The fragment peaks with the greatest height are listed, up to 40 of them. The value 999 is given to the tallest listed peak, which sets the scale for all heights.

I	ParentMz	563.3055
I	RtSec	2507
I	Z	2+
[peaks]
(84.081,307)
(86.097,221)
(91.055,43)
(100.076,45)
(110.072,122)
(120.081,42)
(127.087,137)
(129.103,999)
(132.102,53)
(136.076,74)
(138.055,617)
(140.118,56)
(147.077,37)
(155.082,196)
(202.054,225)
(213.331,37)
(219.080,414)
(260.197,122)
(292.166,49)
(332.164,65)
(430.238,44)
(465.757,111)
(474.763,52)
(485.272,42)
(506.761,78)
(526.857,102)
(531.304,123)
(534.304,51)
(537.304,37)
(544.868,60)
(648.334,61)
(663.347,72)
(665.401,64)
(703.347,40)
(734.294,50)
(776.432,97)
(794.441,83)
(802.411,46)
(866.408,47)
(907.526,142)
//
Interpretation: AM[Oxidation]LEKNYKL [very strong]
Mods: oxidation on M2 | Molecular formula: C50H84N12O15S | Calculated mass: 1124.5900 Da | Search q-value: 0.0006 | Source protein: Intraflagellar transport protein 172 homolog (IFT172, Q9UG01) | Species: Homo sapiens | Precursor neutral mass: 1124.596 Da
Matched peaks:
immonium K-NH3	84.081
immonium L/I	86.097
y1	132.102
immonium Y	136.076
b2-CH4SO	155.082
b2	219.080
y2	260.197
b3	332.164
internal LEKN	485.272
precursor-CH4SO²⁺	531.304
internal KNYK	534.304
y4	537.304
y5	665.401
b6	703.347
y6-H2O	776.432
y6	794.441
b7-CH4SO	802.411
b7	866.408
y7	907.526

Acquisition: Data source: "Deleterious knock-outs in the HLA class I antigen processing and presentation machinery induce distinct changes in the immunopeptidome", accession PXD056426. The biological source of the sample is Homo sapiens. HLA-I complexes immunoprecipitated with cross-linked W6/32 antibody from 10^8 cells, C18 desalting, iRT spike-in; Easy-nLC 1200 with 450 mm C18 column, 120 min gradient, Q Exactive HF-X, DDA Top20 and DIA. Sample details: strain: HAP1; material: cultured cells; extract: HLA class I immunopeptides (W6/32 immunoprecipitation). The workflow contained no protease digestion step. The fragmentation method was HCD.